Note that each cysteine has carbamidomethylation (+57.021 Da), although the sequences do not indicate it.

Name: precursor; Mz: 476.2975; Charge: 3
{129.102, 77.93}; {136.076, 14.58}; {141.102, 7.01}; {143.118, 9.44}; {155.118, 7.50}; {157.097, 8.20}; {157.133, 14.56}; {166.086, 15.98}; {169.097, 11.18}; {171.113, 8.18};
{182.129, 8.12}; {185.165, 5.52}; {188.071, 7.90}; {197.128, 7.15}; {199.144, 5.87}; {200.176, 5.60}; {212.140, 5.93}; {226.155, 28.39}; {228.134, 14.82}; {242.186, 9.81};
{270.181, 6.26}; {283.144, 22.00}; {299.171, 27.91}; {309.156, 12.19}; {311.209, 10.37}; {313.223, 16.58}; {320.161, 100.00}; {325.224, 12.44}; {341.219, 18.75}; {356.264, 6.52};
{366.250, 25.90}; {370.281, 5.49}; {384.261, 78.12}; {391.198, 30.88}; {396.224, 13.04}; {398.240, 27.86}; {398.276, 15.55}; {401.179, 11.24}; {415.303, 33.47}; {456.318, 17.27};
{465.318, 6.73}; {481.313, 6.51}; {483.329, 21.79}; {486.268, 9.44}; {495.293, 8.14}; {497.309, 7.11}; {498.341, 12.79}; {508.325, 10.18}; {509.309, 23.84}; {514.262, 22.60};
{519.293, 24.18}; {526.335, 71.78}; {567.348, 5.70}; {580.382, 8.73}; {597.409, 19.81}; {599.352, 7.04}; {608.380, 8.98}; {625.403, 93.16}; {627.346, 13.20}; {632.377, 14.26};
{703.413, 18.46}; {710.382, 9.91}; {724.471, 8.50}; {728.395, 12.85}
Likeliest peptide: KVGLQVVAIKAPGF
Assignment confidence: confident, 99%
Runners-up: none
PTMs: none
Elemental formula: C68H115N17O16
Calculated mass: 1425.8708 Da
Error: -0.1 ppm
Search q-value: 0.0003
Measured neutral mass: 1425.871 Da
Residues whose order the peaks leave open: K1-L4, P12-G13
What each peak is:
166.086,y1+
200.176,a2+
270.181,int. VGL
299.171,int. GLQ
313.223,int. AIK
320.161,y3+
341.219,int. LQV
370.281,a4+
384.261,int. AIKA
391.198,y4+
398.240,int. VGLQ
398.276,b4+
498.341,a5+
508.325,b5-H2O+
509.309,b5-NH3+
519.293,y5+
526.335,b5+
597.409,a6+
608.380,b6-NH3+
625.403,b6+
632.377,y6+
703.413,y7+
724.471,b7+

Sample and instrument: Material from Caenorhabditis elegans was analysed. Recorded for this sample: strain: syp-4::ha(ie29); gfp::cosa-1(meIs8); genotype: HA-tagged SYP-4, GFP-tagged COSA-1; material: meiotic nuclei from germline; time: young adult (48 hours after L1); medium: peptone-enriched nematode growth medium with E. coli OP50; treatment: bait: anti-HA antibody (SYP-4::HA); extract: anti-HA immunoprecipitation, in-gel digestion. Proteins were cut into peptides with chymotrypsin.